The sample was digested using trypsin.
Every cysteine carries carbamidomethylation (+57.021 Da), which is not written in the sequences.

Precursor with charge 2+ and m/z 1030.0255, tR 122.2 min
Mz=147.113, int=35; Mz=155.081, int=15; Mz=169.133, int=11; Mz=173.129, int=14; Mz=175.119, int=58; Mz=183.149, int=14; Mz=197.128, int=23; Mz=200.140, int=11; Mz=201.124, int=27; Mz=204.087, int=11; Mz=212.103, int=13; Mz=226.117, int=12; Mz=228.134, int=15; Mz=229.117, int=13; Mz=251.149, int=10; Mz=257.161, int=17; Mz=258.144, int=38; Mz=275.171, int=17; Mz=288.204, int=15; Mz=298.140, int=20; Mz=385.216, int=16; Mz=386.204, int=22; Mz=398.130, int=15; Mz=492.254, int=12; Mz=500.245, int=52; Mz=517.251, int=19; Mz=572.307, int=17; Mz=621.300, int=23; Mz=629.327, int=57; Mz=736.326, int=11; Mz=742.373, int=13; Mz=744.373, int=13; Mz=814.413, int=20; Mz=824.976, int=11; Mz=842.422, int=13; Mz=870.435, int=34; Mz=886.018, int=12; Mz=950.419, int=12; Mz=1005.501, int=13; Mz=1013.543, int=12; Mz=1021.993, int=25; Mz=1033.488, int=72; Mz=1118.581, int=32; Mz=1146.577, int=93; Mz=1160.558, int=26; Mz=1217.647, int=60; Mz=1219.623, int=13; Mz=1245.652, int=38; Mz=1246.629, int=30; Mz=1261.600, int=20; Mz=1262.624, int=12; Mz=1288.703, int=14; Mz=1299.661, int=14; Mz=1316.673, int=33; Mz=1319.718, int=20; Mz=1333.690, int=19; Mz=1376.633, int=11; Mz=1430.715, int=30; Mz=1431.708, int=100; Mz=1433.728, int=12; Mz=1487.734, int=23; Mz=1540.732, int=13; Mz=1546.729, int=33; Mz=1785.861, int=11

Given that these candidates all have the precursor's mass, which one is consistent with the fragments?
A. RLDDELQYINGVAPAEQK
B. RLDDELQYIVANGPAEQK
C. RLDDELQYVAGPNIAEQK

Choose B, RLDDELQYIVANGPAEQK.

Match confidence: 99%
Marked peaks: y1 at 147.113, GP internal at 155.081, LD-CO internal at 201.124, GPA internal at 226.117, LD internal at 229.117, y2-H2O at 257.161, y2-NH3 at 258.144, y2 at 275.171, PAE internal at 298.140, b3 at 385.216, y3-H2O at 386.204, b4 at 500.245, y5 at 572.307, y6 at 629.327, b6 at 742.373, b13^2+ at 744.373, y8 at 814.413, b7 at 870.435, a8 at 1005.501, b8 at 1033.488, a9 at 1118.581, b9 at 1146.577, a10 at 1217.647, b10 at 1245.652, b11-NH3 at 1299.661, b11 at 1316.673, b12 at 1430.715, b13 at 1487.734